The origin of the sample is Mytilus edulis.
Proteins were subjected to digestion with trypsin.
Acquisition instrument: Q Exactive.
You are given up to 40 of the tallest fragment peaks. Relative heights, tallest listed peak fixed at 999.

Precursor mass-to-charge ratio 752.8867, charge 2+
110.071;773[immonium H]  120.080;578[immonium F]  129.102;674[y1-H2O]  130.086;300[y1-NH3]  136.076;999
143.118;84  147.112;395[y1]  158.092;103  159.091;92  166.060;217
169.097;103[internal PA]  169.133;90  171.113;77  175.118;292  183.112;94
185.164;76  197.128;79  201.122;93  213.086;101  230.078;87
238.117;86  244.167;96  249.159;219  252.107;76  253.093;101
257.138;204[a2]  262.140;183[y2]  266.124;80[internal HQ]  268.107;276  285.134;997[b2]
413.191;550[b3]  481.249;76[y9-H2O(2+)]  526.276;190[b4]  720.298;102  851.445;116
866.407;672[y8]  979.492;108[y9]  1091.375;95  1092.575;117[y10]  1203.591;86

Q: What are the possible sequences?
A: FHQLLPASMAFDK
Chance of being right: 0.99

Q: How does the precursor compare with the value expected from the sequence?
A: Against the calculated m/z of 752.8845, the error is +2.9 ppm.

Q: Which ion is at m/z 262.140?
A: Ion y2 is the peak at m/z 262.140: the last 2 residues (DK), charge 1+.

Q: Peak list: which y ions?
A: y1, y2, y8, y9 and y10.